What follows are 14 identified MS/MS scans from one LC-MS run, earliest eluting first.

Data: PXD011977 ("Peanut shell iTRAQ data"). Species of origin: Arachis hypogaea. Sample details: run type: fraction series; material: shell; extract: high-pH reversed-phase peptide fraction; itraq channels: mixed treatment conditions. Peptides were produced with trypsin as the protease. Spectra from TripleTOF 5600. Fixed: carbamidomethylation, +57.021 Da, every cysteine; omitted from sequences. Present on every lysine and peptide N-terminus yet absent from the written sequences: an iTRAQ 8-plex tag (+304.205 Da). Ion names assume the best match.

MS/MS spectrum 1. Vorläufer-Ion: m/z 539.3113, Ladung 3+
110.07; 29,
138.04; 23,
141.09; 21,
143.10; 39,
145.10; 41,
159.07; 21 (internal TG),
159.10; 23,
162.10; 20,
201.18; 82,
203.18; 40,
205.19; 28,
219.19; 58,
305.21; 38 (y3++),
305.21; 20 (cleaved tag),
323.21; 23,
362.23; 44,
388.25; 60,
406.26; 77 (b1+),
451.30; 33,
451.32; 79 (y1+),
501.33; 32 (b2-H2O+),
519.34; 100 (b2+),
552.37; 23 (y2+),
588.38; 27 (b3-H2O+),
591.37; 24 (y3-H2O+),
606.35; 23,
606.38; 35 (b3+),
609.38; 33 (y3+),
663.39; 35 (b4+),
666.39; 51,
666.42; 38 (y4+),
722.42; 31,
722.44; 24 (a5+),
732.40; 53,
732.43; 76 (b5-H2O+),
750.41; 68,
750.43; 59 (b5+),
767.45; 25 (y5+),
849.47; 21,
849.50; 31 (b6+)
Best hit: TISGSVTGGTK
Reliability: confident
Also possible: nothing close
PTMs: only the fixed ones
Calculated monoisotopic mass: 1614.9402 Da
Bonds covered: 10 of 10
Measured neutral mass: 1614.912 Da

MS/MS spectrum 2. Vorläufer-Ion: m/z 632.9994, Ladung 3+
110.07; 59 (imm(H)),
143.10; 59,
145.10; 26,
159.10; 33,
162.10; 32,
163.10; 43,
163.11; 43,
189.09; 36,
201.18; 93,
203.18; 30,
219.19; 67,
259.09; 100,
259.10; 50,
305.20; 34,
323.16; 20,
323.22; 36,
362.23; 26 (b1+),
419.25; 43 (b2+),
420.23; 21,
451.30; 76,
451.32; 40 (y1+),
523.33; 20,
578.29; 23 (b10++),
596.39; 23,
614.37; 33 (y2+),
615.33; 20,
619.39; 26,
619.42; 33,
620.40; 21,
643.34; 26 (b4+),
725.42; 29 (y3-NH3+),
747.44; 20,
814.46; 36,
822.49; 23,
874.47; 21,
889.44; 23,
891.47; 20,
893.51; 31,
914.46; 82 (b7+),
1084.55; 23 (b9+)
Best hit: GGHSVGDVAAQYK
Reliability: confident
Also possible: nothing close
PTMs: only the fixed ones
Calculated monoisotopic mass: 1896.0315 Da
Bonds covered: 8 of 12
Measured neutral mass: 1895.976 Da

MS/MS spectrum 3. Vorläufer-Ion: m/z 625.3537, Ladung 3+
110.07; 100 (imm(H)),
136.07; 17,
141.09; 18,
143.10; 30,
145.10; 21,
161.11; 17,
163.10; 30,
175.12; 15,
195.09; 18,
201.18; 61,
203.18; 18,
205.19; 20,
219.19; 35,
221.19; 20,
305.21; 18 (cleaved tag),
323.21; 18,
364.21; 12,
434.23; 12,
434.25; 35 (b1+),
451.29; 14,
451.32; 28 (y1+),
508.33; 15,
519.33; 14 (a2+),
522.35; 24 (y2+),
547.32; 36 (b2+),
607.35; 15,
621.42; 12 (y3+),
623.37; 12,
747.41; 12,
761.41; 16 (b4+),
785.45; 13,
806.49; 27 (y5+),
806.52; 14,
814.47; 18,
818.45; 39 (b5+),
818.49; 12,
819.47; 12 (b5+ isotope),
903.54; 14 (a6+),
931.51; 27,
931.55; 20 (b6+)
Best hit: EIVDGIHGQVAK
Reliability: confident
Also possible: nothing close
PTMs: only the fixed ones
Calculated monoisotopic mass: 1873.0883 Da
Bonds covered: 9 of 11
Measured neutral mass: 1873.039 Da

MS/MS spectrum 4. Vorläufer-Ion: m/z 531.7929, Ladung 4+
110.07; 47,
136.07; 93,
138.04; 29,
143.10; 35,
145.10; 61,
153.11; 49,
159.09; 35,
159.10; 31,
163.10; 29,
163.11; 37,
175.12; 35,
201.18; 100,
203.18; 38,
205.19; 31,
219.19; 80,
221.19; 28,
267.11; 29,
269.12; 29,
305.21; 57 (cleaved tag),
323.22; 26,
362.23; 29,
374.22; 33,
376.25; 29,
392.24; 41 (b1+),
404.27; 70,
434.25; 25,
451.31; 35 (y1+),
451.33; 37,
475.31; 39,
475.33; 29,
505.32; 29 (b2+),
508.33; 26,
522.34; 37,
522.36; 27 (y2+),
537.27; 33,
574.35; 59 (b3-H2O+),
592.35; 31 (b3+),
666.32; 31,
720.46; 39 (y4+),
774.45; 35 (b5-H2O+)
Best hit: SLSLSAGSEPGNPTAK
Reliability: fairly confident
Also possible: nothing close
PTMs: only the fixed ones
Calculated monoisotopic mass: 2123.1684 Da
Bonds covered: 6 of 15
Measured neutral mass: 2123.142 Da

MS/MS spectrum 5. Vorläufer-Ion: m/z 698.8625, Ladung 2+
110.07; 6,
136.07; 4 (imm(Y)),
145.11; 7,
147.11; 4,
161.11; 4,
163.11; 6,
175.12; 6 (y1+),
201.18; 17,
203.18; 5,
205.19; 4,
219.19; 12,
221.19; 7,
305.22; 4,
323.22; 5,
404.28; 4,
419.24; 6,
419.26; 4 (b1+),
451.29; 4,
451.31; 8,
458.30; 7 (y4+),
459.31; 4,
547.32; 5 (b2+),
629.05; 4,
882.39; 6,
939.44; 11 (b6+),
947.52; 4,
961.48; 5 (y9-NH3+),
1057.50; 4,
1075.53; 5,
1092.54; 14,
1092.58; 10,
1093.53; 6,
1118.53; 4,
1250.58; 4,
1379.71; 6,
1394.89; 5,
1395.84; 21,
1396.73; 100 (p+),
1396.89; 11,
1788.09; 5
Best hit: NQGGYDLLGR
Reliability: fairly confident
Also possible: nothing close
PTMs: only the fixed ones
Calculated monoisotopic mass: 1395.7413 Da
Bonds covered: 4 of 9
Measured neutral mass: 1395.710 Da

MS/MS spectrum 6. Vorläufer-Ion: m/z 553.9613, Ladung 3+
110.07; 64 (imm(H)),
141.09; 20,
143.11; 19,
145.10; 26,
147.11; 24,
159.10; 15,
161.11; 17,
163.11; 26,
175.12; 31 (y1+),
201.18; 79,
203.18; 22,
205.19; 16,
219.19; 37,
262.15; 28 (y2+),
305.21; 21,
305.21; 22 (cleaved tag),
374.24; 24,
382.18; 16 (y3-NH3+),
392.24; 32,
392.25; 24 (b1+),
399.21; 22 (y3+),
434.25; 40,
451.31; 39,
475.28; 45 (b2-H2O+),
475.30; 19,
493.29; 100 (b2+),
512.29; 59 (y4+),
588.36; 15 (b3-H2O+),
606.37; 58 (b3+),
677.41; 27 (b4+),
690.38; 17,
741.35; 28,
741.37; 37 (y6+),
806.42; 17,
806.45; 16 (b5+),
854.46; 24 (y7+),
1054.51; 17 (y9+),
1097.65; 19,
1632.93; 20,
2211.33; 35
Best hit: STIAELNDLHSR
Reliability: confident
Also possible: nothing close
PTMs: only the fixed ones
Calculated monoisotopic mass: 1658.8895 Da
Bonds covered: 10 of 11
Measured neutral mass: 1658.862 Da

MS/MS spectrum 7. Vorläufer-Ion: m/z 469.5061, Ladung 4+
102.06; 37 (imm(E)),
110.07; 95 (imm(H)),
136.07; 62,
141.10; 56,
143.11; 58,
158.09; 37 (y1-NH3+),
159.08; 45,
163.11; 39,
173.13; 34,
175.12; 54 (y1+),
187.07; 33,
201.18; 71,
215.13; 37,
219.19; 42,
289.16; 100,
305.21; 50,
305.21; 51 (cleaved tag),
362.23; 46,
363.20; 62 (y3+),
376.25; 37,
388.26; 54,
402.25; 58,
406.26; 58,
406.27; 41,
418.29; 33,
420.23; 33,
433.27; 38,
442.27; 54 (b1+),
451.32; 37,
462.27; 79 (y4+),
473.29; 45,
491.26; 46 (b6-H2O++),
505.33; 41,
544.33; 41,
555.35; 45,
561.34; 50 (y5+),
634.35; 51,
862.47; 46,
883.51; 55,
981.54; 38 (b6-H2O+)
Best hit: HILDESVSEVVTSR
Reliability: fairly confident
Also possible: nothing close
PTMs: only the fixed ones
Calculated monoisotopic mass: 1874.0052 Da
Bonds covered: 5 of 13
Measured neutral mass: 1873.995 Da

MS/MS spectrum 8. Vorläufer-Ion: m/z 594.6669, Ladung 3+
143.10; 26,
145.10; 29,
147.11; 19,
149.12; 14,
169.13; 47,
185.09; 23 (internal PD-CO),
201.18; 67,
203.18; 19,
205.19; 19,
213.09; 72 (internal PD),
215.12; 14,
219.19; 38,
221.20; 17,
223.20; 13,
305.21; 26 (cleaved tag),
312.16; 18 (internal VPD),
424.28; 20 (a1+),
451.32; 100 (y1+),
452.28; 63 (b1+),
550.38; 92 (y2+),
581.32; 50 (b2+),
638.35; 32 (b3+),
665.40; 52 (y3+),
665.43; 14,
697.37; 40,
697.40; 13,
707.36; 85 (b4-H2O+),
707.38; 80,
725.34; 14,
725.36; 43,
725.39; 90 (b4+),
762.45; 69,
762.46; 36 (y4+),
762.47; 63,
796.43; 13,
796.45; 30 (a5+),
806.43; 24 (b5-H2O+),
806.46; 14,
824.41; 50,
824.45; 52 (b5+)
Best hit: FEGSVPVPDVK
Reliability: confident
Also possible: nothing close
PTMs: only the fixed ones
Calculated monoisotopic mass: 1781.0185 Da
Bonds covered: 9 of 10
Measured neutral mass: 1780.979 Da

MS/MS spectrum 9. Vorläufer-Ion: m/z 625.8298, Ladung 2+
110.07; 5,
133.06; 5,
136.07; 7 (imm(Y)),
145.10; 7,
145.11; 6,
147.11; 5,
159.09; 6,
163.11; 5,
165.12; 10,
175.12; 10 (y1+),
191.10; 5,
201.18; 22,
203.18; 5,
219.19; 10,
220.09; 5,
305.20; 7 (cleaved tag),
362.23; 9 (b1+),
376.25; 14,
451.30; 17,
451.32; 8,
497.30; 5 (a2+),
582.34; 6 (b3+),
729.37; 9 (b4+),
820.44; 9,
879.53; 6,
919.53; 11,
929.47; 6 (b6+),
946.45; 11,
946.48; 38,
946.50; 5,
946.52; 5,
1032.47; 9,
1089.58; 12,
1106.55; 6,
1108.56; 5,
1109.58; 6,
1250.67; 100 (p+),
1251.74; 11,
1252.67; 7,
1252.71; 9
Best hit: GYGFVTFR
Reliability: fairly confident
Also possible: nothing close
PTMs: only the fixed ones
Calculated monoisotopic mass: 1249.6762 Da
Bonds covered: 5 of 7
Measured neutral mass: 1249.645 Da

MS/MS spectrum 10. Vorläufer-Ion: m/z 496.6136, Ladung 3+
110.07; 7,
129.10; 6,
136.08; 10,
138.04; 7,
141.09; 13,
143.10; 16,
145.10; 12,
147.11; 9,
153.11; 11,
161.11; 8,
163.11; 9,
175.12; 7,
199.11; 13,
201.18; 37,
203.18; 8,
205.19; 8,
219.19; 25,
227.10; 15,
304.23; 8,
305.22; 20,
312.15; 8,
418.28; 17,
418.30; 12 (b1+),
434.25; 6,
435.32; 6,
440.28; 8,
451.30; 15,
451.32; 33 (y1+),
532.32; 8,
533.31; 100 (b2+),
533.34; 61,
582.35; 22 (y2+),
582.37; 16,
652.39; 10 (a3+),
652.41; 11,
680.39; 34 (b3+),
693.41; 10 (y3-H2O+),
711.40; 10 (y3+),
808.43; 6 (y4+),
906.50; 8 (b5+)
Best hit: LDFPEMK
Reliability: confident
Also possible: nothing close
PTMs: only the fixed ones
Calculated monoisotopic mass: 1486.8315 Da
Bonds covered: 6 of 6
Measured neutral mass: 1486.819 Da

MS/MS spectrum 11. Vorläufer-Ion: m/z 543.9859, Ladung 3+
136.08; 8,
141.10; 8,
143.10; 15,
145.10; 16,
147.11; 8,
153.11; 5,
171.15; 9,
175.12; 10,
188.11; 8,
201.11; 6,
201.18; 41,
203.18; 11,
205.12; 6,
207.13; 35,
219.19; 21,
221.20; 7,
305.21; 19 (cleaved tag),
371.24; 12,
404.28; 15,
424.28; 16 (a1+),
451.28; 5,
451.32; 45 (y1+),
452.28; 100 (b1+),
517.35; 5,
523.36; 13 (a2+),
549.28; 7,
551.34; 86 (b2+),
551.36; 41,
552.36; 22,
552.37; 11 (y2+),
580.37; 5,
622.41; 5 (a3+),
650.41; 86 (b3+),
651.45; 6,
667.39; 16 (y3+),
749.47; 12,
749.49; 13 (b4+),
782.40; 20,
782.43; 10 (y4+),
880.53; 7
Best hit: FVVVVDDTK
Reliability: confident
Also possible: nothing close
PTMs: only the fixed ones
Calculated monoisotopic mass: 1628.9599 Da
Bonds covered: 8 of 8
Measured neutral mass: 1628.936 Da

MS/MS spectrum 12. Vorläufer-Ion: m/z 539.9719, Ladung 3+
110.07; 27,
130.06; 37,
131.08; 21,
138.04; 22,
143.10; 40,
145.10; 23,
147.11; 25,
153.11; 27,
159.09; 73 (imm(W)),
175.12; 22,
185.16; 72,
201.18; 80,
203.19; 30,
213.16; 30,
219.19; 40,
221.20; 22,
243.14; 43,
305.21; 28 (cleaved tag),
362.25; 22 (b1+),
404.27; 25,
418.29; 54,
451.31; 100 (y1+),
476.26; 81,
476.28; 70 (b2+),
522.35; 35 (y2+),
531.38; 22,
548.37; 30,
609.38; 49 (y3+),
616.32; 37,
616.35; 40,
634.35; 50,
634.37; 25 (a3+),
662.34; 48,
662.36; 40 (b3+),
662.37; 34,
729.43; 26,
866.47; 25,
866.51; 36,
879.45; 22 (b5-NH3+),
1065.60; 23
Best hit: GNWFSLSAK
Reliability: confident
Also possible: nothing close
PTMs: only the fixed ones
Calculated monoisotopic mass: 1616.9136 Da
Bonds covered: 6 of 8
Measured neutral mass: 1616.894 Da

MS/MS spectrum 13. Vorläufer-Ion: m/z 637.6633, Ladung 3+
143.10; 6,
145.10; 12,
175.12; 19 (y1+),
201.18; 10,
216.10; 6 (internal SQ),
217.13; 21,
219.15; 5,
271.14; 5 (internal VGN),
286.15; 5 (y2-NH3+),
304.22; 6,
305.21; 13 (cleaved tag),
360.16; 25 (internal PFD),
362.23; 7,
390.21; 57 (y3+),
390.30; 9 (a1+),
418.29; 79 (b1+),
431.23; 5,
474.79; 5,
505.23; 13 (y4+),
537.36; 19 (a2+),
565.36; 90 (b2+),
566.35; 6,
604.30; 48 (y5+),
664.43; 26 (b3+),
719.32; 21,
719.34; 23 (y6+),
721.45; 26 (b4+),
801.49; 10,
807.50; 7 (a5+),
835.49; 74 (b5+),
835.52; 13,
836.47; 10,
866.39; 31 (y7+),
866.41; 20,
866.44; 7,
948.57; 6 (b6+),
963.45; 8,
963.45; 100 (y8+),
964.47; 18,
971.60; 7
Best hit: LFVGNLPFDVDSQR
Reliability: confident
Also possible: nothing close
PTMs: only the fixed ones
Calculated monoisotopic mass: 1910.0205 Da
Bonds covered: 12 of 13
Measured neutral mass: 1909.968 Da

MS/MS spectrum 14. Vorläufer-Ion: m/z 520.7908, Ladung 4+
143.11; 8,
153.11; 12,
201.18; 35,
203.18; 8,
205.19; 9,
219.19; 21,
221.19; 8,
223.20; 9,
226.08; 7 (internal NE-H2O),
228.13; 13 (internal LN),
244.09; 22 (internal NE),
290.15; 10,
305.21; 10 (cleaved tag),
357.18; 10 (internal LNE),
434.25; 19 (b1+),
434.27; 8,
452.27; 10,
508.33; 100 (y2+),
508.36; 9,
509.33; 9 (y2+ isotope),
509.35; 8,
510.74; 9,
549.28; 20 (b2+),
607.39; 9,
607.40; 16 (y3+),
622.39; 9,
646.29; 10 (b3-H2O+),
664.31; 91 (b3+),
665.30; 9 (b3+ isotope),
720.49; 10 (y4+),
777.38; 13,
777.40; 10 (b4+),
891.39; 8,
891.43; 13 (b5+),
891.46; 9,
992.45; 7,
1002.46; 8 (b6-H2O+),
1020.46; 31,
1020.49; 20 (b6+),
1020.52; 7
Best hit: EDDLNEIVQLVGK
Reliability: confident
Also possible: nothing close
PTMs: only the fixed ones
Calculated monoisotopic mass: 2079.1673 Da
Bonds covered: 9 of 12
Measured neutral mass: 2079.134 Da